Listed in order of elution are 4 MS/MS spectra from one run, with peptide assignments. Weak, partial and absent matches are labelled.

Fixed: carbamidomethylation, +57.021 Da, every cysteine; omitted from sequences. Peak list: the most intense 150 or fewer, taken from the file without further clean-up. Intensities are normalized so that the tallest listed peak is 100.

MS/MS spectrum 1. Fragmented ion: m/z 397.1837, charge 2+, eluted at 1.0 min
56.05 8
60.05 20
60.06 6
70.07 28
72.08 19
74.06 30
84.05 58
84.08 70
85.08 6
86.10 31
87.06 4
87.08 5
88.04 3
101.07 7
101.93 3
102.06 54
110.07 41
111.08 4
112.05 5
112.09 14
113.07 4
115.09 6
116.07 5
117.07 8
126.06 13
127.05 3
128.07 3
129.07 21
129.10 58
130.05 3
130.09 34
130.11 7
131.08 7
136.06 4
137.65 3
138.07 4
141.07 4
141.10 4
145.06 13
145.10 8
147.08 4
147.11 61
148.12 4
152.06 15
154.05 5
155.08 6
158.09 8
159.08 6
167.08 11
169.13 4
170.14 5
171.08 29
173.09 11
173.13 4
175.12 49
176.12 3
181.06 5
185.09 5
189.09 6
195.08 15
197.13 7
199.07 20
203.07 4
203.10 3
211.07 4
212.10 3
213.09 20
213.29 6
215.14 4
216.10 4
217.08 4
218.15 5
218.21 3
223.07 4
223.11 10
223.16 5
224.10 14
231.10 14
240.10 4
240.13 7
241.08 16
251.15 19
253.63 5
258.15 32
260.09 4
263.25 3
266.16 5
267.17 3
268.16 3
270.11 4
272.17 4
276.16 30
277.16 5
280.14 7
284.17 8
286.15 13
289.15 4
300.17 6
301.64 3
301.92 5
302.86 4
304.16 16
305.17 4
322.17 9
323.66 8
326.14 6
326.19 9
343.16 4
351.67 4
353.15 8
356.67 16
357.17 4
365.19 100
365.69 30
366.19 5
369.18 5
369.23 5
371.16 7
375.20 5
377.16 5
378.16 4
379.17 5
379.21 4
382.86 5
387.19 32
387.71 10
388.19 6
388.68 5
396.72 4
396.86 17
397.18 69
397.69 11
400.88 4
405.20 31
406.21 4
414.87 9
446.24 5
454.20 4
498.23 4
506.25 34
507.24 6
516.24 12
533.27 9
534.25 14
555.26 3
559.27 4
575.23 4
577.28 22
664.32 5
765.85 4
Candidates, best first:
- ESATEEK 0.99
Chemical formula: C31H52N8O16 | Intensity explained: 37%
Interpreted peaks: 147.11 = y1, 276.16 = y2, 405.20 = y3, 506.25 = y4, 253.63 = y4++, 577.28 = y5, 289.15 = y5++, 664.32 = y6, 217.08 = b2, 129.10 = y1-H2O, 130.09 = y1-NH3, 258.15 = y2-H2O, 387.19 = y3-H2O, 559.27 = y5-H2O, 280.14 = y5-H2O++, 323.66 = y6-H2O++, 199.07 = b2-H2O, 270.11 = b3-H2O, 371.16 = b4-H2O, 102.06 = a1, 189.09 = a2, 60.05 = imm S, 74.06 = imm T, 84.05 = imm E-H2O, 84.08 = imm K-NH3, 85.08 = imm K-NH3 isotope, 130.11 = y1-H2O isotope, 148.12 = y1 isotope, 277.16 = y2 isotope, 388.19 = y3-H2O isotope

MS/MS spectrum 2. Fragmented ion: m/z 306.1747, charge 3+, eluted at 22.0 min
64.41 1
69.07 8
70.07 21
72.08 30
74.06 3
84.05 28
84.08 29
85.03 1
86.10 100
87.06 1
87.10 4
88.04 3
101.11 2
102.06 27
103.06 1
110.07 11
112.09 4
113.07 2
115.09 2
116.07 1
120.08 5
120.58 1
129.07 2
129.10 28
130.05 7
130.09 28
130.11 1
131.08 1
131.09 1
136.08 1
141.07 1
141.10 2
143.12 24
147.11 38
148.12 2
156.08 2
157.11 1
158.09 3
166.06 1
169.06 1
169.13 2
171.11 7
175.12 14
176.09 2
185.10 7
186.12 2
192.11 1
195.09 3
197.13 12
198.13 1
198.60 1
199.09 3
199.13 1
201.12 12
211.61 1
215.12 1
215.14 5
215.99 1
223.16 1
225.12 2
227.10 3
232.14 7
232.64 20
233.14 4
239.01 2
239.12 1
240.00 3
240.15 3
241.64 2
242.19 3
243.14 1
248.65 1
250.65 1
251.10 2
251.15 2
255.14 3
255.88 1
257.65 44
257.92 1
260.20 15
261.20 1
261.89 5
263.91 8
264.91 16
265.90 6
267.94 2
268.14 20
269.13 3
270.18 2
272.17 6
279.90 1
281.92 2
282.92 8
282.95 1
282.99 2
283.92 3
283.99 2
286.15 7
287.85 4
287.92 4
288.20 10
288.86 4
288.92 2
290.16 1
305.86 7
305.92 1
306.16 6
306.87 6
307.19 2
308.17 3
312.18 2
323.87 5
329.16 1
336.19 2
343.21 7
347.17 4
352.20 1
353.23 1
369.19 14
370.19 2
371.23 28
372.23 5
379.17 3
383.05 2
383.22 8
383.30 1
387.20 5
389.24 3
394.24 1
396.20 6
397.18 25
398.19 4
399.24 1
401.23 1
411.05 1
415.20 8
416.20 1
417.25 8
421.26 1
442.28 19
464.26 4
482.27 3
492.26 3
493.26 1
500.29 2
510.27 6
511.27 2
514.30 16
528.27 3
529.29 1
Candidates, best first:
- ERELEIK 0.70
- ERELELK 0.25
Interpreted peaks under the best match: 147.11 = y1, 74.06 = y1++, 260.20 = y2, 389.24 = y3, 394.24 = y6++, 286.15 = b2, 415.20 = b3, 528.27 = b4, 129.10 = y1-H2O, 130.09 = y1-NH3, 242.19 = y2-H2O, 371.23 = y3-H2O, 186.12 = y3-H2O++, 268.14 = b2-H2O, 269.13 = b2-NH3, 397.18 = b3-H2O, 199.09 = b3-H2O++, 510.27 = b4-H2O, 102.06 = a1, 387.20 = a3, 500.29 = a4, 399.24 = REL internal, 84.05 = imm E-H2O, 84.08 = imm K-NH3, 86.10 = imm L/I, 101.11 = imm K, 112.09 = imm R-NH3, 87.10 = imm L/I isotope, 103.06 = a1 isotope, 130.11 = y1-H2O isotope, 131.09 = y1-NH3 isotope, 148.12 = y1 isotope, 261.20 = y2 isotope, 372.23 = y3-H2O isotope, 398.19 = b3-H2O isotope, 416.20 = b3 isotope, 511.27 = b4-H2O isotope

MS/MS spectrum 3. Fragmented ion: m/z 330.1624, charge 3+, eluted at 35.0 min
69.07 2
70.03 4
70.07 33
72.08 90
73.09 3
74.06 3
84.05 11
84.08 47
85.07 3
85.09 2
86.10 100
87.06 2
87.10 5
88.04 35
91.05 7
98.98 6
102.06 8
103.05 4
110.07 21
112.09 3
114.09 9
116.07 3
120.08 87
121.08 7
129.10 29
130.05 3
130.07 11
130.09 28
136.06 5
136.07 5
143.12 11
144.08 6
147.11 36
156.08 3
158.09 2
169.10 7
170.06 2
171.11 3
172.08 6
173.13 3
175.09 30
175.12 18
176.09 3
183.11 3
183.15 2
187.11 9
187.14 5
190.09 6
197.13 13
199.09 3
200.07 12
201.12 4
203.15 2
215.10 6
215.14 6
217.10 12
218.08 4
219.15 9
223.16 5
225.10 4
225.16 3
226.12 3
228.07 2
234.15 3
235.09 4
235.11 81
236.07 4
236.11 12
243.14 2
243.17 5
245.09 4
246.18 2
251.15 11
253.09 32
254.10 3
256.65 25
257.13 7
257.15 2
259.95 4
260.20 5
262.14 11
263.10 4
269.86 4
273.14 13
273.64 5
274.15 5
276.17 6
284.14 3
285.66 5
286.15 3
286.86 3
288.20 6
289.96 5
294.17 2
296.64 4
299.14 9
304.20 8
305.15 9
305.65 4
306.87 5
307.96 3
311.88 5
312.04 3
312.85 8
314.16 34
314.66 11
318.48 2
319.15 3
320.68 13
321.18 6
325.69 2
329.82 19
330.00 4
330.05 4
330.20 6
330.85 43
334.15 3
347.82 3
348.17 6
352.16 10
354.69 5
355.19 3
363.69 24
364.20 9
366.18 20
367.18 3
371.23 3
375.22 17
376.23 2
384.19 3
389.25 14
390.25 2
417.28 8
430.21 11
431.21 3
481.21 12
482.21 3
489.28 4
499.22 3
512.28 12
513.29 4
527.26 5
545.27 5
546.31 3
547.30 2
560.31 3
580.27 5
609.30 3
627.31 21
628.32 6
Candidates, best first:
- DFVDHLDK 0.99
Chemical formula: C44H65N11O15 | Intensity explained: 59% | Organism: Homo sapiens
Interpreted peaks: 147.11 = y1, 74.06 = y1++, 262.14 = y2, 375.22 = y3, 512.28 = y4, 256.65 = y4++, 627.31 = y5, 314.16 = y5++, 363.69 = y6++, 263.10 = b2, 129.10 = y1-H2O, 130.09 = y1-NH3, 609.30 = y5-H2O, 305.15 = y5-H2O++, 305.65 = y5-NH3++, 354.69 = y6-H2O++, 245.09 = b2-H2O, 88.04 = a1, 235.11 = a2, 187.11 = VD-CO internal, 215.10 = VD internal, 223.16 = HL-CO internal, 225.10 = DH-CO internal, 251.15 = HL internal, 253.09 = DH internal, 352.16 = VDH internal, 366.18 = DHL internal, 481.21 = DHLD internal, 72.08 = imm V, 84.08 = imm K-NH3, 86.10 = imm L/I, 110.07 = imm H, 120.08 = imm F, 73.09 = imm V isotope, 85.09 = imm K-NH3 isotope, 87.10 = imm L/I isotope, 121.08 = imm F isotope, 236.11 = a2 isotope, 254.10 = DH internal isotope, 314.66 = y5++ isotope, 355.19 = y6-H2O++ isotope, 364.20 = y6++ isotope, 367.18 = DHL internal isotope, 376.23 = y3 isotope, 482.21 = DHLD internal isotope, 513.29 = y4 isotope, 628.32 = y5 isotope

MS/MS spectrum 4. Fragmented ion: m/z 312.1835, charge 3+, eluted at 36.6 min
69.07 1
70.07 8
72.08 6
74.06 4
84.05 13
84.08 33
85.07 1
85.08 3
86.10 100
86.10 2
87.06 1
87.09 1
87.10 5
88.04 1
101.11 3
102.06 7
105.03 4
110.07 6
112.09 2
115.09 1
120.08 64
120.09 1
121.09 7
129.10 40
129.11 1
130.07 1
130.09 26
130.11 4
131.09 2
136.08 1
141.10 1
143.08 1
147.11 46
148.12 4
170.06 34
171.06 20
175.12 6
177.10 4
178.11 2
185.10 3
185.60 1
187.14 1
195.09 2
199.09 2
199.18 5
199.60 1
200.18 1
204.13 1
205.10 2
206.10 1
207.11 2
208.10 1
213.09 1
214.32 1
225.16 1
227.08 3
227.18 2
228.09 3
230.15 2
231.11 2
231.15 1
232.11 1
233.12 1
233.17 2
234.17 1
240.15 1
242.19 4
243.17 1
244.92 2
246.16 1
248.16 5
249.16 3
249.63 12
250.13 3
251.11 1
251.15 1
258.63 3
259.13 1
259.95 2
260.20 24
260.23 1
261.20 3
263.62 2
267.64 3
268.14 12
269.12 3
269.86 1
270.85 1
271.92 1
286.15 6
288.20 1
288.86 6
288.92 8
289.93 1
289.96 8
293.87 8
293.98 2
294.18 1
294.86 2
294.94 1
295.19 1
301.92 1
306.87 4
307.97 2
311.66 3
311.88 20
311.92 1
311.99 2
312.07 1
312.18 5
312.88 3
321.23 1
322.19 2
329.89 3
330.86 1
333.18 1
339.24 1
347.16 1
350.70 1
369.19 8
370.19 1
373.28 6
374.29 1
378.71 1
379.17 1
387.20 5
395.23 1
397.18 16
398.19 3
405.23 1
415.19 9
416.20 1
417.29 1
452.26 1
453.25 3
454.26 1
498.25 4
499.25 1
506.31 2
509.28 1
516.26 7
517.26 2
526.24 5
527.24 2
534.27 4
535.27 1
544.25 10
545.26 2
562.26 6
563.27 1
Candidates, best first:
- EREFLLK 0.45
- EREFLIK 0.45
Interpreted peaks under the best match: 147.11 = y1, 74.06 = y1++, 260.20 = y2, 373.28 = y3, 187.14 = y3++, 286.15 = b2, 415.19 = b3, 208.10 = b3++, 562.26 = b4, 129.10 = y1-H2O, 130.09 = y1-NH3, 242.19 = y2-H2O, 243.17 = y2-NH3, 268.14 = b2-H2O, 269.12 = b2-NH3, 397.18 = b3-H2O, 544.25 = b4-H2O, 102.06 = a1, 387.20 = a3, 534.27 = a4, 312.18 = parent+++, 199.18 = LL-CO internal, 227.18 = LL internal, 84.05 = imm E-H2O, 84.08 = imm K-NH3, 86.10 = imm L/I, 101.11 = imm K, 112.09 = imm R-NH3, 120.08 = imm F, 85.08 = imm K-NH3 isotope, 121.09 = imm F isotope, 131.09 = y1-NH3 isotope, 148.12 = y1 isotope, 200.18 = LL-CO internal isotope, 261.20 = y2 isotope, 374.29 = y3 isotope, 398.19 = b3-H2O isotope, 416.20 = b3 isotope, 535.27 = a4 isotope, 545.26 = b4-H2O isotope, 563.27 = b4 isotope

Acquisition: Source species: Homo sapiens. Sample details: time: 1 h; method: label-free. Digestion protease: trypsin. Ions fragmented via HCD.